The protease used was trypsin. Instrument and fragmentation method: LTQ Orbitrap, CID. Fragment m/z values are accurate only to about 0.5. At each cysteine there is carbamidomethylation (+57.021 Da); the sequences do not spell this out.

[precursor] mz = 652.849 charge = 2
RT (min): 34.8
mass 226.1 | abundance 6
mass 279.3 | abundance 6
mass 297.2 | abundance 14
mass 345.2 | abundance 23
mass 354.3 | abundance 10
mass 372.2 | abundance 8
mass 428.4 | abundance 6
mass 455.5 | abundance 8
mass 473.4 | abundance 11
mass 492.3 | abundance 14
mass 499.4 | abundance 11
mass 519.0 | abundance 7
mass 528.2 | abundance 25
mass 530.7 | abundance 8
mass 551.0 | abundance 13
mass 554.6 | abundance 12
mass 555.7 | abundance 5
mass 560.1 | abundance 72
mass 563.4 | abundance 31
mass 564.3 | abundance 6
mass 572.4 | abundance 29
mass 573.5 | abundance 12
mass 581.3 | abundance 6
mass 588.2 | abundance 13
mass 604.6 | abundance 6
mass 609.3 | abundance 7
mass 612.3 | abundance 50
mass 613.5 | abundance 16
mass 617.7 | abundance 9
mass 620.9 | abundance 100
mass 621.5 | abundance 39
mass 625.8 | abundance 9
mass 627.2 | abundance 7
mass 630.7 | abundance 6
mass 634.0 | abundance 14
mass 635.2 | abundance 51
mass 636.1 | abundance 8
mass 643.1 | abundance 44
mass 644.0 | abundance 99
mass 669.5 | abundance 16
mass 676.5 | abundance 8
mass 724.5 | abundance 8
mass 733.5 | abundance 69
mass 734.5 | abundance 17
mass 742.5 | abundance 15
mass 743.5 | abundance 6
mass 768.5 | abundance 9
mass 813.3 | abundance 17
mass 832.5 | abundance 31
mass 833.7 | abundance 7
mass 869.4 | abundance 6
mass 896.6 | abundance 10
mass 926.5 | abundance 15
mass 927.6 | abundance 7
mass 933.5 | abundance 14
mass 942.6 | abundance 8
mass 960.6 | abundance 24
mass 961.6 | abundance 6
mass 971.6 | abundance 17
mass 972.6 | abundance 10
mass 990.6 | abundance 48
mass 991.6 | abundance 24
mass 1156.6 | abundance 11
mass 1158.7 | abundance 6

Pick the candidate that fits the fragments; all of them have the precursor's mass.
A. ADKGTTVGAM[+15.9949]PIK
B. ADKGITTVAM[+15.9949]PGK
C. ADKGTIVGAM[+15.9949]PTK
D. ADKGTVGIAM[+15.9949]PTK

D; ADKGTVGIAM[+15.9949]PTK. Totals of matched b and y ions: 8 for A, 8 for B, 14 for C and 17 for D.

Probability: 0.99
Fragment annotation: b3-H2O (297.2) | y3 (345.2) | b4-H2O (354.3) | b4 (372.2) | b5 (473.4) | y4 (492.3) | y11-H2O²⁺ (551.0) | y11²⁺ (560.1) | y5 (563.4) | y5 iso1 (564.3) | b6 (572.4) | b6 iso1 (573.5) | precursor-H2O²⁺ (644.0) | y6 (676.5) | b8-H2O (724.5) | y7 (733.5) | y7 iso1 (734.5) | b8 (742.5) | b8 iso1 (743.5) | y8 (832.5) | y8 iso1 (833.7) | y9 (933.5) | b10-H2O (942.6) | b10 (960.6) | b10 iso1 (961.6) | y10 (990.6) | y10 iso1 (991.6) | b12 (1158.7)